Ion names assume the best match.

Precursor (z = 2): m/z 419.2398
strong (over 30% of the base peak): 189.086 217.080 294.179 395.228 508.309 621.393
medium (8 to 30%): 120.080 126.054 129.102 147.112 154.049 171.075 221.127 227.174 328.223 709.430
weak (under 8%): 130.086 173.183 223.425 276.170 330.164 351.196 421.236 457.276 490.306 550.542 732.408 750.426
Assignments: y1 +K at 147.112 | y2 +F at 294.179 | y3 +T at 395.228 | y4 +L at 508.309 | y5 +I at 621.393 | b2 +SE at 217.080 | b3 +I at 330.164 | y1-18 at 129.102 | y1-17 at 130.086 | y2-18 at 276.170 | a2 at 189.086 | internal IL at 227.174 | internal ILT at 328.223 | Imm-F at 120.080
Best match: SEILTFK, 99%
PTMs: none
Calculated mass: 836.4644 Da
Precursor error: +0.8 ppm
Explained intensity: 76%
Cleavages seen: 5 of 6
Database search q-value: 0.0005
Neutral mass: 836.465 Da

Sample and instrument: Digest: trypsin. Instrument and fragmentation method: Orbitrap Exploris 480, HCD.